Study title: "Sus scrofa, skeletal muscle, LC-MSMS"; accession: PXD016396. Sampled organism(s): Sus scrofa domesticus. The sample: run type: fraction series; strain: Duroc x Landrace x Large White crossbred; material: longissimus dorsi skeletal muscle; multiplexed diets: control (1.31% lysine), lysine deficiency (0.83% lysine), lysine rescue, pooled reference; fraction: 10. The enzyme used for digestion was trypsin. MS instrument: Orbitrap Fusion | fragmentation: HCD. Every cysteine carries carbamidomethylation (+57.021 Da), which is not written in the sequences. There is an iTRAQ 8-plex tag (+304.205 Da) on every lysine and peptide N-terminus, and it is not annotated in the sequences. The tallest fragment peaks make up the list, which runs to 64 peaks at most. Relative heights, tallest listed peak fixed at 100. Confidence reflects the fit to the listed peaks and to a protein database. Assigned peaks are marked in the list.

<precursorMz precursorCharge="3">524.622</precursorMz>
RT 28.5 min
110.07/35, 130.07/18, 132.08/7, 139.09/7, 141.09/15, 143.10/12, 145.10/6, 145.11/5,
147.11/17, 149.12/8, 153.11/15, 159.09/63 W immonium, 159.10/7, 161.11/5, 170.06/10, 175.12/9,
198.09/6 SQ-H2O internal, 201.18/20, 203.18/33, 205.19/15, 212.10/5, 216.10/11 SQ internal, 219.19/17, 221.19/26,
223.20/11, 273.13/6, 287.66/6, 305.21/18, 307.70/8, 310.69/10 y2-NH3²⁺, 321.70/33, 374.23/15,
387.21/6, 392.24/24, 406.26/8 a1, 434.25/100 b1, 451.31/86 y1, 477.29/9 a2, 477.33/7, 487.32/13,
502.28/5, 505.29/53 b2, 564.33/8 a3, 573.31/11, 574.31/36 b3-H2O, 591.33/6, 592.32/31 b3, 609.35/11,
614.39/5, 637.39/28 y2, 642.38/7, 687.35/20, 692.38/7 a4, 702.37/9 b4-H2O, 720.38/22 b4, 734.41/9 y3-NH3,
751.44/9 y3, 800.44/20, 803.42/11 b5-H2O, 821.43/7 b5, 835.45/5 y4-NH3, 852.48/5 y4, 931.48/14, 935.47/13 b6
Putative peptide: EASQTNWK, 99%
Modified residues: only the fixed ones | Chemical formula: C55[13C]14H110N18[15N]2O21 | Matched intensity: 50% | Bond coverage: 7 of 7 | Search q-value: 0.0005 | Order not shown by the fragments: none